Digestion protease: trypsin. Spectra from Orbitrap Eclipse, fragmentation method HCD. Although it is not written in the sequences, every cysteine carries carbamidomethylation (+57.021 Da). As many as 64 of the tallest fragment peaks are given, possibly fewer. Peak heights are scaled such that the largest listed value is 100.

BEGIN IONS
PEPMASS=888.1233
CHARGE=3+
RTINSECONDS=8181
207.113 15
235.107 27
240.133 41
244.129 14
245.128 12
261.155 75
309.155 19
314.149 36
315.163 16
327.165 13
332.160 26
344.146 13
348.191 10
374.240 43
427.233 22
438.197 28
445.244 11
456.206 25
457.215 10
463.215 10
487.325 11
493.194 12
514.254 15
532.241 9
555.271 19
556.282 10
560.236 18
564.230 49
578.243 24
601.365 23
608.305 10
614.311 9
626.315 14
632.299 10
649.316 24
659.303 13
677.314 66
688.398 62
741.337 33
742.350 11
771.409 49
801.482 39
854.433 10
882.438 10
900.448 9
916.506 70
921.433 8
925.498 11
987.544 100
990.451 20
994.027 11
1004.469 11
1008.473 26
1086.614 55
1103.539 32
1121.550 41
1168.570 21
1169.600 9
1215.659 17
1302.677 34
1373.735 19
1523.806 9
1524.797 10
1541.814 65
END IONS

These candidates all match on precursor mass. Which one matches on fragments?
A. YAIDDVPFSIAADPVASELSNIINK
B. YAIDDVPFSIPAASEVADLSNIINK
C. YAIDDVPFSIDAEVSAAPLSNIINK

It is B, YAIDDVPFSIPAASEVADLSNIINK. For the b and y ions, the match counts are 16 for A, 22 for B and 16 for C.

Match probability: 99%
Marked peaks: y2 +NK at 261.155; y3 +I at 374.240; y4 +I at 487.325; y5 +N at 601.365; y6 +S at 688.398; y7 +L at 801.482; y8 +D at 916.506; y9 +A at 987.544; y10 +V at 1086.614; y11 +E at 1215.659; y12 +S at 1302.677; y13 +A at 1373.735; y15 +PA at 1541.814; y15++ at 771.409; b2 +YA at 235.107; b3 +I at 348.191; b4 +D at 463.215; b5 +D at 578.243; b6 +V at 677.314; b8 +PF at 921.433; b9 +S at 1008.473; b10 +I at 1121.550; y2-NH3 at 244.129; y15-H2O at 1523.806; y15-NH3 at 1524.797; b5-H2O at 560.236; b6-H2O at 659.303; b9-H2O at 990.451; b10-H2O at 1103.539; a2 at 207.113; a6 at 649.316; internal PAA at 240.133; internal PF at 245.128; internal PFS-H2O at 314.149; internal LSN at 315.163; internal PAAS at 327.165; internal PFS at 332.160; internal IDD at 344.146; internal PFSI at 445.244; internal PAASE at 456.206